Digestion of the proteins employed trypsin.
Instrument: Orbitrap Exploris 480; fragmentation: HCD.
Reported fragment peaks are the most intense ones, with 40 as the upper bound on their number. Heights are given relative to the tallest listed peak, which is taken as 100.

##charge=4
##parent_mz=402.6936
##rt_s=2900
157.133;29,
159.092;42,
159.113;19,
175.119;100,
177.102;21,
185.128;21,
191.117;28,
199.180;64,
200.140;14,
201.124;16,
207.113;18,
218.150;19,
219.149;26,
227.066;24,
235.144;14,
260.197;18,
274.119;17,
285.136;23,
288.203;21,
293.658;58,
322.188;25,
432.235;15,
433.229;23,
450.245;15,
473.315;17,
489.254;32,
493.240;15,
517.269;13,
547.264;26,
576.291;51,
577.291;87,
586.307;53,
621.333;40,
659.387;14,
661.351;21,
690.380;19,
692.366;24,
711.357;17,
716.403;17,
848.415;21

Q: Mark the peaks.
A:
ion	m/z
y1 +R	175.119
y2 +F	322.188
y3 +Q	450.245
y5 +FN	711.357
y6 +H	848.415
y7²⁺ +H	493.240
y3-H2O	432.235
y4-NH3	547.264

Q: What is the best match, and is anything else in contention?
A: M[+15.9949]ASVAFHHFNQFR - confident

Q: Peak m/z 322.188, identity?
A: mz=322.188; ion=y2; description=the last 2 residues (FR), charge 1+